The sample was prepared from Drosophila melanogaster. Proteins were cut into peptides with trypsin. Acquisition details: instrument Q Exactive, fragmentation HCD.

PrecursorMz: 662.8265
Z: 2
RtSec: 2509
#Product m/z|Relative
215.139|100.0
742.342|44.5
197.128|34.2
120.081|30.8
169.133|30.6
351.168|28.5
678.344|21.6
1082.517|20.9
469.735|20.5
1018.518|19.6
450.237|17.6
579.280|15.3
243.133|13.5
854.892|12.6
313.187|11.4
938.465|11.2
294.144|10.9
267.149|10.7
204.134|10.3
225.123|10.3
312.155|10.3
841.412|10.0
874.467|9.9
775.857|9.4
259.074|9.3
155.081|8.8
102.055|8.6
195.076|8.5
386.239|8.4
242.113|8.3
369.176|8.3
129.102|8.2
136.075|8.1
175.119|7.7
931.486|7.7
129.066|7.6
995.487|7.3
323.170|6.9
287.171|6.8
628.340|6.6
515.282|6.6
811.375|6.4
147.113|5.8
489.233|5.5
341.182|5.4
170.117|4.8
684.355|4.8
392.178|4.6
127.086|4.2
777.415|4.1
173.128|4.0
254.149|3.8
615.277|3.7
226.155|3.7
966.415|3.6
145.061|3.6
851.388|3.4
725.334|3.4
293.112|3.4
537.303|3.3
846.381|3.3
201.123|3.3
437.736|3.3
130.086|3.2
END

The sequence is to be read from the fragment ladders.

The precursor at m/z 662.8265 with charge 2+ has a neutral mass of 1323.638 Da.

With water plus a proton (19.018) as the starting point, the y ladder from the C-terminus reads:
y1 147.113: +128.095 = K
y2 204.134: +57.021 = G
y3 351.168: +147.034 = M(+15.99)
y4 450.237: +99.069 = V
y5 579.280: +129.043 = E
y6 742.342: +163.062 = Y
y7 841.412: +99.070 = V
y8 938.465: +97.053 = P
y9 995.487: +57.022 = G
y10 1082.517: +87.030 = S
Between the last y ion and the whole peptide (MH+): 242.13 = a mass that would fit E + L/I, or K + N

These singly charged ions give only part of the sequence: (242.13 Da)SGPVYEVM[Oxidation]GK.

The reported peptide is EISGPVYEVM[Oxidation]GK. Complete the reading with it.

242.13: EI, 242.127 by calculation
The whole peptide comes to 1323.638 Da, against 1323.638 measured.

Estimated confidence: very high, 99%
Annotation: 147.113 y1 +K, 204.134 y2 +G, 351.168 y3 +M[Oxidation], 450.237 y4 +V, 579.280 y5 +E, 742.342 y6 +Y, 841.412 y7 +V, 938.465 y8 +P, 469.735 y8^2, 995.487 y9 +G, 1082.517 y10 +S, 243.133 b2 +EI, 129.102 y1-18, 130.086 y1-17, 287.171 y3-64, 386.239 y4-64, 515.282 y5-64, 678.344 y6-64, 777.415 y7-64, 874.467 y8-64, 437.736 y8-64^2, 931.486 y9-64, 1018.518 y10-64, 225.123 b2-18, 312.155 b3-18, 369.176 b4-18, 102.055 a1, 215.139 a2, 127.086 GP-28 internal, 145.061 SG internal, 155.081 GP internal, 169.133 PV-28 internal, 173.128 IS-28 internal, 197.128 PV internal, 201.123 IS internal, 242.113 SGP internal, 254.149 GPV internal, 293.112 YE internal, 341.182 SGPV internal, 392.178 VYE internal, 489.233 PVYE internal, 136.075 Imm-Y